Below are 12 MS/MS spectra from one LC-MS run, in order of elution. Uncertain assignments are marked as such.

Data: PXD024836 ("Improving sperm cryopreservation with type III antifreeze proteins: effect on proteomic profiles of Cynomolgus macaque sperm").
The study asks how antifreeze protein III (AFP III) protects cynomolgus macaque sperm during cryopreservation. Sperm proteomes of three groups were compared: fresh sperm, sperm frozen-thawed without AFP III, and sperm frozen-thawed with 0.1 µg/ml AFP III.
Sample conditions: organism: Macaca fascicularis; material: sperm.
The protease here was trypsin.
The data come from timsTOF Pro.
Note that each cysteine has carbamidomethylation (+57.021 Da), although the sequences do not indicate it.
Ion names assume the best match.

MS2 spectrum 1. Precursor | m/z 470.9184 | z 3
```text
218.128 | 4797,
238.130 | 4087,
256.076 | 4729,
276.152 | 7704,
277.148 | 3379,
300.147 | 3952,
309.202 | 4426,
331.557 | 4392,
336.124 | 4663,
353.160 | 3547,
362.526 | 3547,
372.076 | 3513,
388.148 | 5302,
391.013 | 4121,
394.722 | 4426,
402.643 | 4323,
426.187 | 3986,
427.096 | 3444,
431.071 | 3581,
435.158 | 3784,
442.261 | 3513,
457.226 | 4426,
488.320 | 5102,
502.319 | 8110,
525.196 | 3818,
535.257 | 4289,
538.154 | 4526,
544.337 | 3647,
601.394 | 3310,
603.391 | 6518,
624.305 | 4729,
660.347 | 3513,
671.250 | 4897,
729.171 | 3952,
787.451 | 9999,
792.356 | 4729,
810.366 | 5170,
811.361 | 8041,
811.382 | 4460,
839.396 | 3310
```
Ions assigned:
276.152 → y2
502.319 → y4
601.394 → y5
787.451 → y7
624.305 → b6
810.366 → b8
535.257 → b5-18
792.356 → b8-18
Proposed peptide: KHTDAAADVLLEK (60%)

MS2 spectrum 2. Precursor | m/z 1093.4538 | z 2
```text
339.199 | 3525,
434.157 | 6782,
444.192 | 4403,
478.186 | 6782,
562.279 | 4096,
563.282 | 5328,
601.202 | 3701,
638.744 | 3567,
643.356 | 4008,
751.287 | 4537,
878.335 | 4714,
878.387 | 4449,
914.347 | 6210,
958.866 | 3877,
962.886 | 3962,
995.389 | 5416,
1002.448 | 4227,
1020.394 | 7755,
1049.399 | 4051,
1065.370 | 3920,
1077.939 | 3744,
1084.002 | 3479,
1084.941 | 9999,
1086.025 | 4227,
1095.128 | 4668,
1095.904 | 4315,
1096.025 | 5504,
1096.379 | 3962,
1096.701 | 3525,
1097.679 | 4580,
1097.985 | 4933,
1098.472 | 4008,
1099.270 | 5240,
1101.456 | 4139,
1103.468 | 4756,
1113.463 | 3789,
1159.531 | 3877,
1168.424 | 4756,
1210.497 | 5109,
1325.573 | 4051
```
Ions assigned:
444.192 → y3
751.287 → y5
914.347 → y6
958.866 → y14^2
562.279 → b5
1020.394 → b16^2
1002.448 → b9-18
1084.941 → precursor-17^2
Proposed peptide: VVAYEGQSWHDYCFHCK (75%)

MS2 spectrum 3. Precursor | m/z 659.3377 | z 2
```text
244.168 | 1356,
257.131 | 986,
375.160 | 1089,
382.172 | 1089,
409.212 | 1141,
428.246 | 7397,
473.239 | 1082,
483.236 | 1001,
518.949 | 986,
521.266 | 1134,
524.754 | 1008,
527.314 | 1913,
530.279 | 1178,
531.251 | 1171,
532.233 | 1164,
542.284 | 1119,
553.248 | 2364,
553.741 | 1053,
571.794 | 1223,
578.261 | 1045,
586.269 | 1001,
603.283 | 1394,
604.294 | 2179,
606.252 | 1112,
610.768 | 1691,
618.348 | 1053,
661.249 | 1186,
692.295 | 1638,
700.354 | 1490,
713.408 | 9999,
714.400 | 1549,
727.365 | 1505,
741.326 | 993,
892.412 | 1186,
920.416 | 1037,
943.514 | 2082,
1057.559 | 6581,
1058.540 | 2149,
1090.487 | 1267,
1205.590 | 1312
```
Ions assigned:
244.168 → y2
428.246 → y4
527.314 → y5
713.408 → y7
943.514 → y9
1057.559 → y10
692.295 → b6
Proposed peptide: IM(ox)NT(-h2o)FSVVPSPK (85%)

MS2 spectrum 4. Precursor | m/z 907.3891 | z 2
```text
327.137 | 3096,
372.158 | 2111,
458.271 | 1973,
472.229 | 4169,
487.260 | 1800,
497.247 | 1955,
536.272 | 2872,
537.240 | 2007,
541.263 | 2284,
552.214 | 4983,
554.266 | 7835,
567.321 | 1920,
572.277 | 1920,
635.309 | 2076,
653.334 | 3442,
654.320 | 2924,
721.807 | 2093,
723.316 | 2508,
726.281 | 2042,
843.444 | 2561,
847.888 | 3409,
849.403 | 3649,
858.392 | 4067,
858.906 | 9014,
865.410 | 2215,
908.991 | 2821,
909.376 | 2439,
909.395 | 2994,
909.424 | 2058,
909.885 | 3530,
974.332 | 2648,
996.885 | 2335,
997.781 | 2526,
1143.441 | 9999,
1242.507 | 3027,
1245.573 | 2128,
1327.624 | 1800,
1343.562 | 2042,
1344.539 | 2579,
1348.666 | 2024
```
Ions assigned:
552.214 → y4
726.281 → y6
1143.441 → y10
1242.507 → y11
1343.562 → y12
721.807 → y13^2
372.158 → b3
572.277 → b5
541.263 → y5-98
1245.573 → y12-98
554.266 → b5-18
653.334 → b6-18
654.320 → b6-17
858.392 → precursor-98^2
Proposed peptide: ANWVTVGICSSSS(ph)THK (35%); alternatively ANWVTVGICSSS(ph)STHK (20%); alternatively ANWVTVGICSS(ph)SSTHK (15%); alternatively ANWVTVGICS(ph)SSSTHK (10%)
Same sequence; the site is what is uncertain.

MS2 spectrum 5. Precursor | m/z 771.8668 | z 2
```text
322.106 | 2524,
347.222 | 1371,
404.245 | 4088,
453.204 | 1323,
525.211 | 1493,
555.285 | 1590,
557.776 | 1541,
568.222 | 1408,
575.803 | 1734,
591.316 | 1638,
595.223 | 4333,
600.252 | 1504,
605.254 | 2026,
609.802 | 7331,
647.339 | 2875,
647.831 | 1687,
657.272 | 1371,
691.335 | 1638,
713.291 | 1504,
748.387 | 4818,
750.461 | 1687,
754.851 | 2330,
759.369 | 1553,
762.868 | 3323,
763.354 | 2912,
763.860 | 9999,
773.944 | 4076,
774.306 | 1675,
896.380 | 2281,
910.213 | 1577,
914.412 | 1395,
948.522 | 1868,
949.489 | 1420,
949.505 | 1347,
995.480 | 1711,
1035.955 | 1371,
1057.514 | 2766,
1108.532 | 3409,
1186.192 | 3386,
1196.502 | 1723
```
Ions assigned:
347.222 → y3
404.245 → y4
647.339 → y6
748.387 → y7
948.522 → y9
1108.532 → y10
322.106 → b3
595.223 → b5
896.380 → b8
1196.502 → b11
762.868 → precursor-18^2
763.354 → precursor-17^2
Proposed peptide: DHS(-h2o)LCTVTGWGLSK (20%); alternatively D(-h2o)HSLCTVTGWGLSK (20%)
Same sequence; the site is what is uncertain.

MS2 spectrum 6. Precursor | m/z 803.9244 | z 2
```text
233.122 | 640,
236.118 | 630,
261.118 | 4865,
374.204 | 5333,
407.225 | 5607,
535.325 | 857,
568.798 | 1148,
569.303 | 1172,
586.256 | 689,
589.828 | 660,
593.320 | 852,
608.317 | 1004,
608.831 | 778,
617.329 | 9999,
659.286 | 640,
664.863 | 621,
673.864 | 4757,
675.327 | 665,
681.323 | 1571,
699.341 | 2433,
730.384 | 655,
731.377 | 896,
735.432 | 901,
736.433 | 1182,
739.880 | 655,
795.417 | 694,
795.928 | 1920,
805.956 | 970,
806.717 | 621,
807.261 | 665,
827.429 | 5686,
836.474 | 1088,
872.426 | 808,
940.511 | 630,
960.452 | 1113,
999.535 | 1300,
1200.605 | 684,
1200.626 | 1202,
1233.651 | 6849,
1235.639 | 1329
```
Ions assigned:
407.225 → y3
535.325 → y4
735.432 → y6
836.474 → y7
999.535 → y8
568.798 → y9^2
1233.651 → y10
617.329 → y10^2
673.864 → y11^2
261.118 → b2
374.204 → b3
608.317 → b5
872.426 → b7
1200.626 → b10
608.831 → y10-17^2
664.863 → y11-18^2
233.122 → a2
795.417 → precursor-17^2
586.256 → PHYTS internal
699.341 → PHYTSL internal
569.303 → y9^2 M+1
Proposed peptide: PYIPHYTSLKPYK (99%)

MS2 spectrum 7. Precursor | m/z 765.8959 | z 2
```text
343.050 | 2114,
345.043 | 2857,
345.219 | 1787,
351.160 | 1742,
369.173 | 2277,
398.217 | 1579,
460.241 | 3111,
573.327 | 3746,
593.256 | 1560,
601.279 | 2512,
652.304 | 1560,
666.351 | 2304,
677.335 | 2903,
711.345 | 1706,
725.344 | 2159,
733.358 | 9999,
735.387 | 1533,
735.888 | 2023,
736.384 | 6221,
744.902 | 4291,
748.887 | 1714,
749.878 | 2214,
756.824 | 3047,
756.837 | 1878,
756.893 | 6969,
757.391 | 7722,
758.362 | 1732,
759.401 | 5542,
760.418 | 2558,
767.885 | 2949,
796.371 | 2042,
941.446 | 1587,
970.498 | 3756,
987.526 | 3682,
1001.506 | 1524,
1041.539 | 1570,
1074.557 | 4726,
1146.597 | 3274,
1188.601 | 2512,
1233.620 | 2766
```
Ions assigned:
345.219 → y3
460.241 → y4
573.327 → y5
759.401 → y6
987.526 → y8
1074.557 → y9
666.351 → y12^2
601.279 → b7
970.498 → y8-17
369.173 → b4-17
941.446 → b9-17
756.893 → precursor-18^2
757.391 → precursor-17^2
Proposed peptide: QAVSASGK(carb)WLDGIR (40%)

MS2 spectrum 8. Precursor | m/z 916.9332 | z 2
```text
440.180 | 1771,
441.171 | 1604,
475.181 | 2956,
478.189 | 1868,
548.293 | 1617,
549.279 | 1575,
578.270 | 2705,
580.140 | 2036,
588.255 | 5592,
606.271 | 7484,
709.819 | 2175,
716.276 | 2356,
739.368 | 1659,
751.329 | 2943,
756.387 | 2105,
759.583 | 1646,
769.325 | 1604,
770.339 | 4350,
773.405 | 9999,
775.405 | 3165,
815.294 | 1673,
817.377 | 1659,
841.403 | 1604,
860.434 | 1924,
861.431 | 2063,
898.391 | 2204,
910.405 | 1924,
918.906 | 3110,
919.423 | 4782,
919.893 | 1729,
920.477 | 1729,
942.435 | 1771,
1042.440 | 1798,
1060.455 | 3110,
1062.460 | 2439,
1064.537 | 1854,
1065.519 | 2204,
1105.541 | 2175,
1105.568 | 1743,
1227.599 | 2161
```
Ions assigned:
548.293 → y5
773.405 → y7
860.434 → y8
1064.537 → y10
1227.599 → y11
606.271 → b5
769.325 → b6
1060.455 → b9
756.387 → y7-17
588.255 → b5-18
751.329 → b6-18
898.391 → b7-18
1042.440 → b9-18
440.180 → FEY internal
861.431 → y8 M+1
Proposed peptide: SLEFEYFGSPQNSLSK (75%)

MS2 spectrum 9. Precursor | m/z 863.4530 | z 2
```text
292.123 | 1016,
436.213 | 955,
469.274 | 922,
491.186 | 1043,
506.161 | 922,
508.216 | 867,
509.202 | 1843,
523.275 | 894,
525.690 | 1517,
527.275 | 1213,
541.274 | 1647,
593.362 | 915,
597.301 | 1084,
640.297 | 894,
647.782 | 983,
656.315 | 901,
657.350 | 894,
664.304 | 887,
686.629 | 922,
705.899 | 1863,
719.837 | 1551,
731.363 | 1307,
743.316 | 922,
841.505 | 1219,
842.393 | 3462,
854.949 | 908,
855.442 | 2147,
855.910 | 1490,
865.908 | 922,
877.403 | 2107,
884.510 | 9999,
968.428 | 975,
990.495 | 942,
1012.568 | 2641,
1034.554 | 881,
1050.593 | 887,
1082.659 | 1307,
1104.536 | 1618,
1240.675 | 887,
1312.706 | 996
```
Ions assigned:
884.510 → y7
1012.568 → y8
1240.675 → y10
705.899 → y12^2
842.393 → b7
Proposed peptide: WEVADLQPQLKIDK(carb) (25%); alternatively WEVADLQPQLK(carb)IDK (15%)
Same sequence; the site is what is uncertain.

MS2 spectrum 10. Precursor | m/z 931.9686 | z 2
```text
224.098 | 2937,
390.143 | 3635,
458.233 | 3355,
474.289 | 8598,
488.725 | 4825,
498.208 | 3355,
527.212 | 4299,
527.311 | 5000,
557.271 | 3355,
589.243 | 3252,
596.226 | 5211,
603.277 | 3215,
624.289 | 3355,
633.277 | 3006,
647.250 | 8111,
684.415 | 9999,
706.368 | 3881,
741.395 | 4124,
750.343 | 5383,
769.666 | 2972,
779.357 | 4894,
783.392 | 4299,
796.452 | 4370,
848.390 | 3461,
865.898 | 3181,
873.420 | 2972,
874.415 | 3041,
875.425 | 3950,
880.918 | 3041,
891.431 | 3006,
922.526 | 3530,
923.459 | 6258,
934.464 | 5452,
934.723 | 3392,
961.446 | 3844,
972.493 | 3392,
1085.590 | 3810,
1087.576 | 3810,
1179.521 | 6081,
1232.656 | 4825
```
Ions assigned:
474.289 → y4
684.415 → y6
1085.590 → y9
1232.656 → y10
875.425 → y16^2
891.431 → b9
1179.521 → b11
873.420 → b9-18
923.459 → precursor-17^2
390.143 → GCAT internal
Proposed peptide: IAGGCATFLCQPLDVLK (90%)

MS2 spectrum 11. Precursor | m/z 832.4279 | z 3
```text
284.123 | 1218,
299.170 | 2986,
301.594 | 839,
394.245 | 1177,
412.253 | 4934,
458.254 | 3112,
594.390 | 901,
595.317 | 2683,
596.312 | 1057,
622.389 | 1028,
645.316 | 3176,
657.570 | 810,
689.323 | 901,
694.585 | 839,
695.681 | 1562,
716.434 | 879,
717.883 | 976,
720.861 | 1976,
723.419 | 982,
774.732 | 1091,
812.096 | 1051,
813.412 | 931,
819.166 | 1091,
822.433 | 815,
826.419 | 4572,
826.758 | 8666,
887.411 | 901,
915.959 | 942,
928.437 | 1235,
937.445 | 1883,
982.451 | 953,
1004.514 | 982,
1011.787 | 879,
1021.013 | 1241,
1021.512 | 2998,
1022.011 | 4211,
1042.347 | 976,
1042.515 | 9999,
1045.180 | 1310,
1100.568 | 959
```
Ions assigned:
458.254 → y4
595.317 → y5
937.445 → y16^2
1042.515 → y18^2
299.170 → b3
412.253 → b4
622.389 → b6
928.437 → y16-18^2
394.245 → b4-18
594.390 → a6
826.419 → precursor-18^3
826.758 → precursor-17^3
284.123 → ADP internal
645.316 → PLTFAD internal
Proposed peptide: QGLLPLTFADPADYNK(carb)IHPVDK (35%)

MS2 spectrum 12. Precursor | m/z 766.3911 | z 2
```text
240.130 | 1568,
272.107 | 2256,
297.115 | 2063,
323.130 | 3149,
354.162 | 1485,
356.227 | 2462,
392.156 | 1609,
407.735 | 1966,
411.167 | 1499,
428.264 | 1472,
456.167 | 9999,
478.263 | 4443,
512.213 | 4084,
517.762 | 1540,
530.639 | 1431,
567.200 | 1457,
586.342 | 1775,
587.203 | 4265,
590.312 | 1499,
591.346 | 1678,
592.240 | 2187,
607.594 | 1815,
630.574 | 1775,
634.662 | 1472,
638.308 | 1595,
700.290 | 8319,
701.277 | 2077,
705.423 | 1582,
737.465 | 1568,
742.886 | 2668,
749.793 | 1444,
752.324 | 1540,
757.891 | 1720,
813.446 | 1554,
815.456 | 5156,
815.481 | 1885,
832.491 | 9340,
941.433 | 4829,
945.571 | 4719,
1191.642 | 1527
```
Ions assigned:
478.263 → y4
591.346 → y5
832.491 → y7
945.571 → y8
1191.642 → y10
456.167 → b4
587.203 → b5
700.290 → b6
941.433 → b8
815.456 → y7-17
407.735 → y7-18^2
323.130 → b3-18
757.891 → precursor-17^2
Proposed peptide: (pyro)-ETQDMLQLLVMTK (75%)